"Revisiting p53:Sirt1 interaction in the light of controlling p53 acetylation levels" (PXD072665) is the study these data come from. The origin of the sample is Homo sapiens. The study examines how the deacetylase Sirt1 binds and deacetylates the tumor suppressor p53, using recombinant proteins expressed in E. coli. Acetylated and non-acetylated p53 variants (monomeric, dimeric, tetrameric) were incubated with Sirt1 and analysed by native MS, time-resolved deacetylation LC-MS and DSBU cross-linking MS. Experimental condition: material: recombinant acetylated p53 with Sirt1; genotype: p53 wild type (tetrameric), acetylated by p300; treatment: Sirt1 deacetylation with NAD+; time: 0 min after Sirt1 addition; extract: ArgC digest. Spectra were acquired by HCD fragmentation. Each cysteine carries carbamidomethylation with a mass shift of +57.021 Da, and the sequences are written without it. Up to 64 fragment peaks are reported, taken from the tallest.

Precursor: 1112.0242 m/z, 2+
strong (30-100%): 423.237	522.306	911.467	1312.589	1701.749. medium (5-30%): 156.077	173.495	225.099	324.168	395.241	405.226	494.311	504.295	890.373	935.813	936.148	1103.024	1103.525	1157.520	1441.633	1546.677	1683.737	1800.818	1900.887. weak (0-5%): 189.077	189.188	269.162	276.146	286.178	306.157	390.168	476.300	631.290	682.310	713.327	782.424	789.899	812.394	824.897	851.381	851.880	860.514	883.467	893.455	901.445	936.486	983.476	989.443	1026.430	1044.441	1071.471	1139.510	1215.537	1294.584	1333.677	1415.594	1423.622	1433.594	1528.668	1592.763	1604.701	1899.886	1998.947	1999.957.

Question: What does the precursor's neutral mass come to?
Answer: M = (m/z − 1.00728) × 2 = 2222.034 Da.

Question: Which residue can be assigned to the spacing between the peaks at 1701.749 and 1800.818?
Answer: Gap: 99.069 | Match: valine (V) | Residue mass: 99.068

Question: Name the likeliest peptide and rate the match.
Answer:
  HSVVVPYEPPEVGSDCTTIH - near certain

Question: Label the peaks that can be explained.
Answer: {"y1": 156.077, "b2": 225.099, "y2": 269.162, "int SVV": 286.178, "b3-H2O": 306.157, "b3": 324.168, "int PYE": 390.168, "a4": 395.241, "b4-H2O": 405.226, "b4": 423.237, "a5": 494.311, "b5-H2O": 504.295, "b5": 522.306, "y5": 631.290, "b7": 782.424, "y15^2": 851.381, "y15^2 M+1": 851.880, "a8": 883.467, "y8": 890.373, "b8-H2O": 893.455, "b8": 911.467, "y9": 989.443, "prec-H2O^2": 1103.024, "prec-H2O^2 M+1": 1103.525, "y11": 1215.537, "y12-H2O": 1294.584, "y12": 1312.589, "b12": 1333.677, "y13-H2O": 1423.622, "y13": 1441.633, "b15": 1592.763, "y14": 1604.701, "y15-H2O": 1683.737, "y15": 1701.749, "y16": 1800.818, "y17": 1899.886, "y17 M+1": 1900.887, "y18": 1998.947, "y18 M+1": 1999.957}